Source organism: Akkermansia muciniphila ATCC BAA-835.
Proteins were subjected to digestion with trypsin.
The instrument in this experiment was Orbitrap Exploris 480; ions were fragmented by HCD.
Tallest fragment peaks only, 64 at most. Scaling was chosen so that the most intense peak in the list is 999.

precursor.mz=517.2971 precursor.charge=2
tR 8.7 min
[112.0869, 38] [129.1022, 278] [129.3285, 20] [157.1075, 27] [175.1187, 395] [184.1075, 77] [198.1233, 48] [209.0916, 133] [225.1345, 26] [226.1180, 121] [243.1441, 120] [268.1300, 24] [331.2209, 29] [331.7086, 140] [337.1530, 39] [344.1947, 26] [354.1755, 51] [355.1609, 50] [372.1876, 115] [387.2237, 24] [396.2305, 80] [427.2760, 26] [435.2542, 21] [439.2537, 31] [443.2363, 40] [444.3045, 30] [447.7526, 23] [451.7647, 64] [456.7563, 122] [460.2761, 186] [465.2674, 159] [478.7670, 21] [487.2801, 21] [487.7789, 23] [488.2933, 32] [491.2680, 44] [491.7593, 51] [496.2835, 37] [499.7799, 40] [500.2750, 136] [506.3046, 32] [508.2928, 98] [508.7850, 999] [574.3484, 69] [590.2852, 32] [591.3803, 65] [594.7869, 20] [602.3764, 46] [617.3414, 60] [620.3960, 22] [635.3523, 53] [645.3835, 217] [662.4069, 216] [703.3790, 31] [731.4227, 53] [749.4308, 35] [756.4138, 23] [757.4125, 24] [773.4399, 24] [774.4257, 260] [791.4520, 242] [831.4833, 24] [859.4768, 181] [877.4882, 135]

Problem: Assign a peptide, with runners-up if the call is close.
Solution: NKEAFIRR
Probability correct: 0.99

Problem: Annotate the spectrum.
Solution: 112.09 is imm. R-NH3 | 157.11 is y1-H2O | 175.12 is y1 | 225.13 is b2-H2O | 226.12 is b2-NH3 | 243.14 is b2 | 331.22 is y2 | 331.71 is y5++ | 344.19 is a3 | 354.18 is b3-H2O | 355.16 is b3-NH3 | 372.19 is b3 | 387.22 is y6-H2O++ | 396.23 is y6++ | 427.28 is y3-NH3 | 444.30 is y3 | 451.76 is y7-NH3++ | 460.28 is y7++ | 508.29 is precursor-H2O++ | 508.79 is precursor-NH3++ | 574.35 is y4-NH3 | 590.29 is b5 | 591.38 is y4 | 645.38 is y5-NH3 | 662.41 is y5 | 703.38 is b6 | 773.44 is y6-H2O | 774.43 is y6-NH3 | 791.45 is y6 | 831.48 is a7 | 859.48 is b7

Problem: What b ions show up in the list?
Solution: b2, b3, b5, b6 and b7.

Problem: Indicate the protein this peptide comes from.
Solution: Alpha-glucan phosphorylase (Amuc_0235, B2UMC9), residues 318 to 325.

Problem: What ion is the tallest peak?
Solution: Peak at m/z 508.7850, assigned precursor-NH3++: the whole peptide after loss of ammonia.

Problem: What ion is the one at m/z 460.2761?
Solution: The ion observed at m/z 460.2761 is y7++. It represents the last 7 residues (KEAFIRR), charge 2+.